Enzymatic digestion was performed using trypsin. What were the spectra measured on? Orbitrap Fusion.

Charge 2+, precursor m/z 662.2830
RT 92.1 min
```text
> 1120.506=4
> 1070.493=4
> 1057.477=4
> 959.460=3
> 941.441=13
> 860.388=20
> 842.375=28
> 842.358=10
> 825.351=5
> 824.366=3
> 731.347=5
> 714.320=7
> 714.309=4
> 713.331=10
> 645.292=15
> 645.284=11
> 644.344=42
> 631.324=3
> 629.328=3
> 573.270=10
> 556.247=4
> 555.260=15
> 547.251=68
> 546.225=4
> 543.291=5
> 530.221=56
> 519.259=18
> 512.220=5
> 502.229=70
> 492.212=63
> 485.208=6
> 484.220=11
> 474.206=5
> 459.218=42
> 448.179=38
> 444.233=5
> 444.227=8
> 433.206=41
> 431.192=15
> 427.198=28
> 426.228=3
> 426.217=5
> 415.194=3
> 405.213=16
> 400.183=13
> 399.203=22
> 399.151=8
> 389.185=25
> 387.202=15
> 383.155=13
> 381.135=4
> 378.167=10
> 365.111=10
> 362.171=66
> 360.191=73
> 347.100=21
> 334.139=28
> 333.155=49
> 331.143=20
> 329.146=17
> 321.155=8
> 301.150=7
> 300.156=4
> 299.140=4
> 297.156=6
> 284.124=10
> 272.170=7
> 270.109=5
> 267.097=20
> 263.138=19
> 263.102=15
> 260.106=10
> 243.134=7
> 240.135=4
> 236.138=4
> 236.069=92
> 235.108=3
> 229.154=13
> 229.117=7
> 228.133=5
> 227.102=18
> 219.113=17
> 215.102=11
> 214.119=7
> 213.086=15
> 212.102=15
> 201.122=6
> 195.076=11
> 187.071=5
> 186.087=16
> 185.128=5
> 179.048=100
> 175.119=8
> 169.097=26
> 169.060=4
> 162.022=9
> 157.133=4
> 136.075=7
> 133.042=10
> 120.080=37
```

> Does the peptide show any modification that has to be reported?
Yes. Modification(s): carbamidomethylation on C12.

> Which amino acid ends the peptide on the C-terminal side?
Cysteine (C).

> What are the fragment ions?
y1 at 179.048; y2 at 236.069; y3 at 365.111; b2 at 260.106; b3 at 331.143; b4 at 444.227; b5 at 573.270; b7 at 731.347; b8 at 860.388; b9 at 959.460; y3-18 at 347.100; b4-18 at 426.217; b4-17 at 427.198; b5-18 at 555.260; b5-17 at 556.247; b7-18 at 713.331; b7-17 at 714.309; b8-18 at 842.375; b9-18 at 941.441; b10-18 at 1070.493; internal LEG at 300.156; imm(C(cam)) at 133.042

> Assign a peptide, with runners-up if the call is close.
QMALEGTEVEGC(+57.02) - 0.99